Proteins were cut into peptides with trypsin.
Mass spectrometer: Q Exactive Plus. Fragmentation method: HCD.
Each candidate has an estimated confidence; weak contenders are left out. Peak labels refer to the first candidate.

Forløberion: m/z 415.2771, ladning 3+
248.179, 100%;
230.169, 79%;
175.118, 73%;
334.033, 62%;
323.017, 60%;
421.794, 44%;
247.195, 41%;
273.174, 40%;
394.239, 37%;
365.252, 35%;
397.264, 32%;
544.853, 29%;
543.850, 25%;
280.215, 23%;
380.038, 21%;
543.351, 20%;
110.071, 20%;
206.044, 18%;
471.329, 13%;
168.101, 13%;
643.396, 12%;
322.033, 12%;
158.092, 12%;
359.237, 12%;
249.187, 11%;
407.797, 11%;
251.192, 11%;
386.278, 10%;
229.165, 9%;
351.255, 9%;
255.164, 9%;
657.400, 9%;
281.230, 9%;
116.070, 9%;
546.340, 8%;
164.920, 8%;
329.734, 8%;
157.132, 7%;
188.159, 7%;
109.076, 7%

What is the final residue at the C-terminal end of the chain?
Arginine, i.e. R.

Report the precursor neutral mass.
1242.809 Da, from (m/z − 1.00728) × 3.

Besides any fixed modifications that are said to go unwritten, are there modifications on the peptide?
Yes, specifically a TMT 6/10/11-plex tag on the N-terminus and a TMT 6/10/11-plex tag on K1.

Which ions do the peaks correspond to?
230.169 intact tag; 175.118 y1; 421.794 b4^2; 365.252 b3^2; 471.329 b5^2; 158.092 y1-17; 657.400 y6; 329.734 b2^2

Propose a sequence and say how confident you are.
1) [TMT6plex]-K[TMT6plex]AALVQR, very likely, 95%

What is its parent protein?
Ribosomal protein S6 kinase alpha-4 (Rps6ka4, Q9Z2B9), residues 69 to 75; it is shared, with other genes numbering 1.

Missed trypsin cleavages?
Total missed: 1 (after K1).

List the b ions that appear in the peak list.
b2, b3, b4 and b5.

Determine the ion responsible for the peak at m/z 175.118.
The signal at m/z 175.118 corresponds to y1, namely the last residue (R), charge 1+.